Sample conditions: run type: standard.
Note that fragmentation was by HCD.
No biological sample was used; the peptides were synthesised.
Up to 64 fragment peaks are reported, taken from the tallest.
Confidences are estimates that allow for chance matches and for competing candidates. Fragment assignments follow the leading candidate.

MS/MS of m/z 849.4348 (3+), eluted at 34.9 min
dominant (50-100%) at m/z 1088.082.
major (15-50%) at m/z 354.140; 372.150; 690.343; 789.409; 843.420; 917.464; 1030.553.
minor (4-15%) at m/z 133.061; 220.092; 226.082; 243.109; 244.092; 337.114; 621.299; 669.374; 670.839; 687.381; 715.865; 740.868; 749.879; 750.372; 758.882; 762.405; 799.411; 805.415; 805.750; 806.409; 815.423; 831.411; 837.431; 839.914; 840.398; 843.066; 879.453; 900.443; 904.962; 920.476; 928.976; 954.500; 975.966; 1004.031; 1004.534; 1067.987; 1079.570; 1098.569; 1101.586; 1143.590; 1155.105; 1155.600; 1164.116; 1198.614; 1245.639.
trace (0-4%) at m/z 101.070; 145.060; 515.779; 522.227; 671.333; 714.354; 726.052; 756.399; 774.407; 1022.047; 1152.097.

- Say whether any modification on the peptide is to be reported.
  No modification to report.

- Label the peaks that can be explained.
  133.061 → y2
220.092 → y3
690.343 → y7
789.409 → y8
917.464 → y9
1030.553 → y10
515.779 → y10^2+
1101.586 → y11
1245.639 → y13
715.865 → y15^2+
904.962 → y18^2+
954.500 → y19^2+
1004.031 → y20^2+
1088.082 → y22^2+
1152.097 → y23^2+
244.092 → b2
372.150 → b3
758.882 → b15^2+
815.423 → b16^2+
879.453 → b17^2+
928.976 → b18^2+
1164.116 → b22^2+
900.443 → y9-NH3
1079.570 → y22-NH3^2+
1143.590 → y23-NH3^2+
226.082 → b2-H2O
354.140 → b3-H2O
522.227 → b5-H2O
621.299 → b6-H2O
1098.569 → b10-H2O
1155.600 → b11-H2O
670.839 → b13-H2O^2+
671.333 → b13-NH3^2+
714.354 → b14-H2O^2+
749.879 → b15-H2O^2+
750.372 → b15-NH3^2+
806.409 → b16-H2O^2+
920.476 → b18-NH3^2+
1155.105 → b22-H2O^2+
1198.614 → b23-H2O^2+
843.420 → prec-H2O^3+
145.060 → internal GS
243.109 → internal NQ
101.070 → immonium Q
1004.534 → y20^2+ M+1

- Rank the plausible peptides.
  1. ENQPAVVHLQGQGSAIQVKNDLSGG | very high

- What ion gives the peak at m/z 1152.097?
  The peak at m/z 1152.097 comes from y23^2+, that is, the last 23 residues (QPAVVHLQGQGSAIQVKNDLSGG), charge 2+.

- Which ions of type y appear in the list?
  y2, y3, y7, y8, y9, y10, y11, y13, y15, y18, y19, y20, y22 and y23.